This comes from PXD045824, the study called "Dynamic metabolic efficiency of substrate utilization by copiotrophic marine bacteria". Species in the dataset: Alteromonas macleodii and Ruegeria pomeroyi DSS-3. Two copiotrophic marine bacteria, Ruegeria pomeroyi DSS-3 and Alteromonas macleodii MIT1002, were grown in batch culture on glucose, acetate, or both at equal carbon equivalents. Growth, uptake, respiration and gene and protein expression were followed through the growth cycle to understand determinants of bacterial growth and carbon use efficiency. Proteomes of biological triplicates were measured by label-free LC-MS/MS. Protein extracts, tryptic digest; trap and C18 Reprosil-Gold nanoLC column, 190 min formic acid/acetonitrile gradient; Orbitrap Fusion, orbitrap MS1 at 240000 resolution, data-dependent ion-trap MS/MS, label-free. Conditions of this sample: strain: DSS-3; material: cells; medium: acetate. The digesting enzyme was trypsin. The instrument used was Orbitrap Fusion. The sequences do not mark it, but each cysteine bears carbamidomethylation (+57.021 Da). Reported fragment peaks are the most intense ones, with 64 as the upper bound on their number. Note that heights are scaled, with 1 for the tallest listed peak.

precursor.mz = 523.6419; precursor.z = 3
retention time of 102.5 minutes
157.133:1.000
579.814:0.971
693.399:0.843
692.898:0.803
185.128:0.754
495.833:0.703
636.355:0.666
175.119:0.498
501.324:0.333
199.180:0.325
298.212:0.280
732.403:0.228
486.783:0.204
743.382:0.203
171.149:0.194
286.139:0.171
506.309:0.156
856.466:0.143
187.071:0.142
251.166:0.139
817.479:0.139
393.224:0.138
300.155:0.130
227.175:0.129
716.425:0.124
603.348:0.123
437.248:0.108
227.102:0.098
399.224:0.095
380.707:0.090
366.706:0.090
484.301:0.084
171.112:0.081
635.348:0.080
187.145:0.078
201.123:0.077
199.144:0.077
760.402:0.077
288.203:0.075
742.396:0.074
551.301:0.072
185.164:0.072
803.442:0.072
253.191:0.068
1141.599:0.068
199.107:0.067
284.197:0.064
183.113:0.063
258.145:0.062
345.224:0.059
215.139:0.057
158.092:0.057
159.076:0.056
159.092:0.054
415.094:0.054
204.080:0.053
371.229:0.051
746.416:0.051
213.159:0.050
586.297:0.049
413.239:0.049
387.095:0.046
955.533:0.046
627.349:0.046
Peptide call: AILLGEVLGSDGIRR
Est. probability: 99%
PTMs: none; Formula: C68H121N21O21; Calculated mass: 1567.9046 Da; Backbone bonds with an ion: 9 of 14; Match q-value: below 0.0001; Precursor neutral mass: 1567.904 Da; Order taken from the database: A1-I2, G9-D11, G12-R14
Annotation:
* 157.133 = a2
* 158.092 = y1-NH3
* 159.076 = internal GE-CO
* 171.112 = internal LG
* 175.119 = y1
* 185.128 = b2
* 185.164 = internal VL-CO
* 187.071 = internal GE
* 199.180 = internal IL-CO
* 213.159 = internal VL
* 227.175 = internal IL
* 251.166 = y4^2
* 258.145 = internal LGS
* 284.197 = internal LLG
* 286.139 = internal GEV
* 298.212 = b3
* 300.155 = internal LGE
* 380.707 = y7^2
* 399.224 = internal LGEV
* 413.239 = internal LLGE
* 437.248 = y8^2
* 484.301 = y4-NH3
* 486.783 = y9^2
* 501.324 = y4
* 551.301 = y10^2
* 579.814 = y11^2
* 627.349 = y12-H2O^2
* 636.355 = y12^2
* 692.898 = y13^2
* 693.399 = y13^2 isotope
* 742.396 = y7-H2O
* 743.382 = y7-NH3
* 760.402 = y7
* 856.466 = y8-NH3
* 955.533 = y9-NH3
* 1141.599 = y11-NH3